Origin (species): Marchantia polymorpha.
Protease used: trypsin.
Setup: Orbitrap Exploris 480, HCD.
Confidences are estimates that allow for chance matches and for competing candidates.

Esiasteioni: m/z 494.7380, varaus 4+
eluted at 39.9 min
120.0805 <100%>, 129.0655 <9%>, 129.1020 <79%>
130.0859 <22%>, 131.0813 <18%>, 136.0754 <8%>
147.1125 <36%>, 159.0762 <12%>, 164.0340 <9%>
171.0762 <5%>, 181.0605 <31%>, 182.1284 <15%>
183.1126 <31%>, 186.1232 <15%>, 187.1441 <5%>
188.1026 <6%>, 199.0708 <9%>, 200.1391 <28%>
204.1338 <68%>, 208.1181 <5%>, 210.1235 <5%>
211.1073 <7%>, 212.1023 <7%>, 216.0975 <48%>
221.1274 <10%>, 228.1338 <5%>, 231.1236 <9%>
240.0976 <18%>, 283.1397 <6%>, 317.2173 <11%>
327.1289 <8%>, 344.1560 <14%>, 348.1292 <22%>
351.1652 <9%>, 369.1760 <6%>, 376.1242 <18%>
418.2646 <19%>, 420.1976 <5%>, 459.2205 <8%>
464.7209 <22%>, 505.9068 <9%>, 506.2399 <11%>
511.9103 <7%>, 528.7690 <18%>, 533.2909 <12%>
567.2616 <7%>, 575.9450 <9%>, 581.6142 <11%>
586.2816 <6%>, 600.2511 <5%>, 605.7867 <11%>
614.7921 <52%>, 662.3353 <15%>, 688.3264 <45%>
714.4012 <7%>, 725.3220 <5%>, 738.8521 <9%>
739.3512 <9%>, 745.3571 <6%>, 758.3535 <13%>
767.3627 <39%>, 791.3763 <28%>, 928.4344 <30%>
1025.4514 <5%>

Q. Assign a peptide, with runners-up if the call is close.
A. SQQVGTFGDKHEEDTLGK - 99%

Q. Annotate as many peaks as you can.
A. 147.1125 is y1 | 204.1338 is y2 | 317.2173 is y3 | 418.2646 is y4 | 533.2909 is y5 | 662.3353 is y6 | 791.3763 is y7 | 928.4344 is y8 | 464.7209 is y8 2+ | 528.7690 is y9 2+ | 586.2816 is y10 2+ | 614.7921 is y11 2+ | 688.3264 is y12 2+ | 459.2205 is y12 3+ | 738.8521 is y13 2+ | 767.3627 is y14 2+ | 511.9103 is y14 3+ | 216.0975 is b2 | 344.1560 is b3 | 129.1020 is y1-H2O | 130.0859 is y1-NH3 | 186.1232 is y2-H2O | 605.7867 is y11-H2O 2+ | 758.3535 is y14-H2O 2+ | 199.0708 is b2-NH3 | 327.1289 is b3-NH3 | 188.1026 is a2 | 131.0813 is int. GT-CO | 159.0762 is int. GT | 200.1391 is int. QV-CO | 228.1338 is int. QV | 120.0805 is imm F | 739.3512 is y13 2+ isotope